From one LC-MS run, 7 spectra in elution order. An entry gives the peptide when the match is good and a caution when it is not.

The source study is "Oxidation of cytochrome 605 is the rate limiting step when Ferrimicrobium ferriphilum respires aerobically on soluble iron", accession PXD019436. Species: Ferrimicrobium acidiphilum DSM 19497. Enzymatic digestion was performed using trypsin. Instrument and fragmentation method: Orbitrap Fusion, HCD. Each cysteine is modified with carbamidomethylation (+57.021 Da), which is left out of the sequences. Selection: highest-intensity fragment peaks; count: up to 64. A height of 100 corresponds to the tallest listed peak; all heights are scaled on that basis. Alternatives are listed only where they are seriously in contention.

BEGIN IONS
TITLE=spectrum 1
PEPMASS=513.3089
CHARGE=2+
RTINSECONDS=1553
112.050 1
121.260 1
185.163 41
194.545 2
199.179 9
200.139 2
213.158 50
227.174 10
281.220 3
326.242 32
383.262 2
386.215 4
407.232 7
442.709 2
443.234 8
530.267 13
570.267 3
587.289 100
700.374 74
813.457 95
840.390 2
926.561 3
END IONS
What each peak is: 813.46 (y9), 407.23 (y9²⁺), 213.16 (b2 +LV), 185.16 (a2)
First choice: LVAPAGVGVSR - low, 60%
Precursor neutral mass: 1024.603 Da

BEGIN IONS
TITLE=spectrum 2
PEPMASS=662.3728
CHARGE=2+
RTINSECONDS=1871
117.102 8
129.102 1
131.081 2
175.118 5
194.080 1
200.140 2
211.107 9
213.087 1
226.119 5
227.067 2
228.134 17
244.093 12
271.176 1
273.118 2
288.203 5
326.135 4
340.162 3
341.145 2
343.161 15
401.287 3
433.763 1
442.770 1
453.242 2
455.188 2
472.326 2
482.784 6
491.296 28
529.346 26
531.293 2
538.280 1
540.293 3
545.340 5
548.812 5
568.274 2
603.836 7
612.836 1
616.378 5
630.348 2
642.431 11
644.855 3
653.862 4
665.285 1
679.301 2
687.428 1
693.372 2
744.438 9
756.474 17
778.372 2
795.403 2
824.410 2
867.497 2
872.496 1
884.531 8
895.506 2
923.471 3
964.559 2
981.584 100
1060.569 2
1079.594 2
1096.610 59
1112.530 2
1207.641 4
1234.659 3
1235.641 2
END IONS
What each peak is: 175.12 (y1 +R), 288.20 (y2 +L), 401.29 (y3 +I), 472.33 (y4 +A), 529.35 (y5 +G), 642.43 (y6 +L), 756.47 (y7 +N), 884.53 (y8 +Q), 442.77 (y8²⁺), 981.58 (y9 +P), 491.30 (y9²⁺), 1096.61 (y10 +D), 548.81 (y10²⁺), 612.84 (y11²⁺ +Q), 228.13 (b2 +VQ), 343.16 (b3 +D), 568.27 (b5 +PQ), 795.40 (b7 +NL), 271.18 (y2-NH3), 867.50 (y8-NH3), 964.56 (y9-NH3), 482.78 (y9-NH3²⁺), 1079.59 (y10-NH3), 540.29 (y10-NH3²⁺), 1207.64 (y11-NH3), 603.84 (y11-H2O²⁺), 211.11 (b2-NH3), 326.14 (b3-NH3), 665.29 (b6-NH3), 778.37 (b7-NH3), 200.14 (a2), 653.86 (p-NH3²⁺), 213.09 (internal DP), 226.12 (internal PQ), 244.09 (internal QD), 340.16 (internal PQN), 341.15 (internal QDP), 455.19 (internal DPQN)
First choice: VQDPQNLGAILR - high, 99%
Precursor neutral mass: 1322.731 Da
Likely co-fragmented peptide: SANLVAHMVSTQGAAGSIIR/3 at m/z 661.69, with 273.12 (b3), 545.34 (y5), 616.38 (y6), 693.37 (b7), 744.44 (y8), 824.41 (b8), 872.50 (y9), 1060.57 (y11)

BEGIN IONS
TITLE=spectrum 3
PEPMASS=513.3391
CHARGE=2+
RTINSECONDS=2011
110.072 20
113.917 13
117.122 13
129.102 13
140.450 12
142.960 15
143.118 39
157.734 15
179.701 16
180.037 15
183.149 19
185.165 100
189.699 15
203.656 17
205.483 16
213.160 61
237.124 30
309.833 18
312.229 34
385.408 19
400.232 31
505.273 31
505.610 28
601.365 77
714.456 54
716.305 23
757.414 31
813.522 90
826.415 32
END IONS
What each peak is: 601.37 (y7), 714.46 (y8 +I), 813.52 (y9 +V), 213.16 (b2 +LV), 312.23 (b3 +V), 129.10 (y1-H2O), 185.17 (a2)
First choice: LVVIGGGVLAK - fairly high, 90%
Precursor neutral mass: 1024.664 Da

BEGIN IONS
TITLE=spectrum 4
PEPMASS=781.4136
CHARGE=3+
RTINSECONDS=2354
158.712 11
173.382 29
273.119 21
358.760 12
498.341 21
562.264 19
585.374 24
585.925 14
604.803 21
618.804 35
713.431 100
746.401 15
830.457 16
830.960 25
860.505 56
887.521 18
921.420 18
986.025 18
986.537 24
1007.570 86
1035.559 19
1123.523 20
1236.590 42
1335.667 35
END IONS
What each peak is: 498.34 (y4), 585.37 (y5 +S), 713.43 (y7 +GA), 860.51 (y8 +F), 1007.57 (y9 +F), 986.03 (y19²⁺), 1035.56 (y20²⁺ +V), 273.12 (b3 +SNA), 1123.52 (b12), 562.26 (b12²⁺), 1236.59 (b13 +L), 618.80 (b13²⁺), 1335.67 (b14 +V)
First choice: SNAVAASDHGVNLVFFGASPILR - fairly high, 90%
Precursor neutral mass: 2341.219 Da

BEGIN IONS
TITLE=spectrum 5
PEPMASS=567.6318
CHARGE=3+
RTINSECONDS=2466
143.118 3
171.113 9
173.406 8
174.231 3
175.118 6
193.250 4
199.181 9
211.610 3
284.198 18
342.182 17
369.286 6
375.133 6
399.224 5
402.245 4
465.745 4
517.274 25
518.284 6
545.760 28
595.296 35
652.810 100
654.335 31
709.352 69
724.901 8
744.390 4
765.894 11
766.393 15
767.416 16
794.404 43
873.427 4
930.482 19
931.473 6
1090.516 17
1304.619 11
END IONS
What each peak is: 175.12 (y1 +R), 517.27 (y5), 654.34 (y6 +H), 767.42 (y7 +L), 930.48 (y8 +Y), 465.75 (y8²⁺), 1090.52 (y9 +C), 545.76 (y9²⁺), 595.30 (y10²⁺ +V), 1304.62 (y11 +D), 652.81 (y11²⁺), 709.35 (y12²⁺ +I), 765.89 (y13²⁺ +L), 794.40 (y14²⁺ +G), 171.11 (b2 +LG), 284.20 (b3 +L), 143.12 (a2), 375.13 (internal DVC), 399.22 (internal GLID), 766.39 (y13²⁺ iso1)
First choice: LGLIDVCYLHGGLDR - high, 99%
Precursor neutral mass: 1699.874 Da

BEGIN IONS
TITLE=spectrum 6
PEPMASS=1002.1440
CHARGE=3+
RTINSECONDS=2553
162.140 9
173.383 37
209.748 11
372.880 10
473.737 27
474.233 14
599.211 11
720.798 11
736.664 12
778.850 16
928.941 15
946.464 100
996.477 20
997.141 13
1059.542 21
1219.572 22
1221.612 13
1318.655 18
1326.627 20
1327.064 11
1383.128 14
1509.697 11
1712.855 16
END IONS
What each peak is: 946.46 (y8), 473.74 (y8²⁺), 1059.54 (y9 +L), 1219.57 (y10 +C), 1318.66 (y11 +V), 778.85 (b14-NH3²⁺), 996.48 (p-NH3³⁺)
First choice: QLIDNTDEFGHMATIVCLPPEFVSDR - low, 60%
Precursor neutral mass: 3003.410 Da

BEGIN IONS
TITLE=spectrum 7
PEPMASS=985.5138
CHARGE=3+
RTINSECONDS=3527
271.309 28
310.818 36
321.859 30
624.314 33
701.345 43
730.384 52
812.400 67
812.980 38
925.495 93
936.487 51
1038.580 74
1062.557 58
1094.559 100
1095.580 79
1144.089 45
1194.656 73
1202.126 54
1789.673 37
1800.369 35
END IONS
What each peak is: 812.40 (y6), 925.50 (y7 +L), 1038.58 (y8 +L), 1194.66 (y10 +GV), 936.49 (b8), 624.31 (b11²⁺ +PDV)
First choice: LNHEIEVTPDVLAEEAGVLLQSFFQR - low, 60%
Precursor neutral mass: 2953.520 Da